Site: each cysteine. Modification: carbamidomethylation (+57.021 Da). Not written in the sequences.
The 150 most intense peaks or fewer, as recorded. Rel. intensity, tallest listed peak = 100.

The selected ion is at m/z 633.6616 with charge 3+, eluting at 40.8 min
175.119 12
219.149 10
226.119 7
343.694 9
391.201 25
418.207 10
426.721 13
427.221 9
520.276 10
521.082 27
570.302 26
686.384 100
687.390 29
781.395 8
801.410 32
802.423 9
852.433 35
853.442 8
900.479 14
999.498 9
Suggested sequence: QLRGDPNAFVDPTELAR (good)
Formula: C82H131N25O27
Calculated monoisotopic mass: 1897.9646 Da
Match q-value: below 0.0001
Species: Caulobacter vibrioides
Observed mass: 1897.963 Da
Residues the ladder does not order: Q1-D5, P6-N7, P12-A16
Ions assigned:
ion	m/z
y1	175.119
y6	686.384
y6(2+)	343.694
y7	801.410
y8	900.479
b5	570.302
b7	781.395
b7(2+)	391.201
b8	852.433
b8(2+)	426.721
b9	999.498
b8-NH3(2+)	418.207
b8(2+) M+1	427.221
y6 M+1	687.390
b8 M+1	853.442

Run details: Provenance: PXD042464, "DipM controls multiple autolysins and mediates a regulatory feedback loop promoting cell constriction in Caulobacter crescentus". The sample comes from Caulobacter vibrioides. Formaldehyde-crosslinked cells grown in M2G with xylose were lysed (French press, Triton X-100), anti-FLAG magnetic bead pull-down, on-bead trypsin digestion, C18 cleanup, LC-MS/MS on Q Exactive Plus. Experimental condition: strain: NA1000 derivative; material: cells; extract: anti-FLAG co-immunoprecipitation after formaldehyde crosslinking. The sample was digested using trypsin. MS/MS on Q Exactive Plus, fragmentation by HCD.